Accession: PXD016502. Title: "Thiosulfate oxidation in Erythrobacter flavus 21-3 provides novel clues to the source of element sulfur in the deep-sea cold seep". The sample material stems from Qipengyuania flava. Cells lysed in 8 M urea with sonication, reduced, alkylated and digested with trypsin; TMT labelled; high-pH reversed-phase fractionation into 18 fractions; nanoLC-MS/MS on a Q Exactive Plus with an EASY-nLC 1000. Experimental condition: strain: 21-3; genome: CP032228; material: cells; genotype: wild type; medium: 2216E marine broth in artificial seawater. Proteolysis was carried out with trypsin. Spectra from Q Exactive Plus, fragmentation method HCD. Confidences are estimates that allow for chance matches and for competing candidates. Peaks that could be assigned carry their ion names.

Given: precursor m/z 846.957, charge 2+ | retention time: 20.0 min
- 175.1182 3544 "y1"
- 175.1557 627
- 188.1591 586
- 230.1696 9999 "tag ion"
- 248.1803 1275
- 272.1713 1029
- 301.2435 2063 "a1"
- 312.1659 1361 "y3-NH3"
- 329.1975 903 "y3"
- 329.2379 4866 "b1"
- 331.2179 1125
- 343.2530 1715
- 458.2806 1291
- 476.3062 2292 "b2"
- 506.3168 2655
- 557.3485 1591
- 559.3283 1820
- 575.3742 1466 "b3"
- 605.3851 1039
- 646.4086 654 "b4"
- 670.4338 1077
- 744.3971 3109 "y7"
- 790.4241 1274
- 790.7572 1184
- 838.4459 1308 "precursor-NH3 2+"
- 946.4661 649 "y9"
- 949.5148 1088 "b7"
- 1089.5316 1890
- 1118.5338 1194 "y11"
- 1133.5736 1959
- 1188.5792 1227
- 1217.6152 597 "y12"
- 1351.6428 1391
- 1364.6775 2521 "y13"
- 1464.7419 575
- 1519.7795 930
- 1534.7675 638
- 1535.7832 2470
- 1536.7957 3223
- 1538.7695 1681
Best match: [TMT6plex]-VFVATSDTLNSPGR - 0.99
Mods: a TMT 6/10/11-plex tag on the N-terminus | Molecular formula: C71[13C]4H122N19[15N]O24 | Monoisotopic mass: 1691.9045 Da | Explained intensity: 52% | Cleavages seen: 8 of 13 | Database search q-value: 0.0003 | From protein: Replication restart protein PriA (priA, A0A5P6NG53) | Order not shown by the fragments: S6-D7, T8-S11, P12-G13